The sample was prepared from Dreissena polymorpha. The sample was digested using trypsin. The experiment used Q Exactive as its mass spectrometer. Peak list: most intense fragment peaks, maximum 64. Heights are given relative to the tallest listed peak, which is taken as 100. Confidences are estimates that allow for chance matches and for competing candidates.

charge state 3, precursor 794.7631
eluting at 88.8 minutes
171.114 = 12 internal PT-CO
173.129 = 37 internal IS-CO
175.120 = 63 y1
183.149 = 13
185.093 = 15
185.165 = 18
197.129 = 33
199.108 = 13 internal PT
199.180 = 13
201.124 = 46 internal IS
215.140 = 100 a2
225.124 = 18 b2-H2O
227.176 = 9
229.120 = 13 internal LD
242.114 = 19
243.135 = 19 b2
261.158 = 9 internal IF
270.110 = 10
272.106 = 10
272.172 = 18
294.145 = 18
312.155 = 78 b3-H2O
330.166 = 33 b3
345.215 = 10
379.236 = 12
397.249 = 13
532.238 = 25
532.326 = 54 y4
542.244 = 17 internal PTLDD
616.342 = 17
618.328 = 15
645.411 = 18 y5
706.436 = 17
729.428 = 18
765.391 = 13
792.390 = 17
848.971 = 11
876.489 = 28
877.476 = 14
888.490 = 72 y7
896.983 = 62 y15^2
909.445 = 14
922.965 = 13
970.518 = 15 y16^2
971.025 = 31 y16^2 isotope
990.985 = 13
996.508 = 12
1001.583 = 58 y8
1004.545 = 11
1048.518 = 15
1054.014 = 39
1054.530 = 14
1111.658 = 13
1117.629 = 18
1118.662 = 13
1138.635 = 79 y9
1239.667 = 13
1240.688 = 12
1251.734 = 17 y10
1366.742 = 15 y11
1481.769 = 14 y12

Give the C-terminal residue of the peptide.
Arginine (R)

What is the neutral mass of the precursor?
2381.267 Da; that is (m/z − 1.00728) times 3.

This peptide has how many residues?
20 residues.

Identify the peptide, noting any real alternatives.
* EISIFPTLDDIHINELPFLR - 99%

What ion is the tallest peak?
m/z 215.140 corresponds to a2, i.e. the first 2 residues (EI), charge 1+, minus CO.

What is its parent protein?
NF-X1-type domain-containing protein (DPMN_070503, A0A9D4BVP2), residues 317 to 336.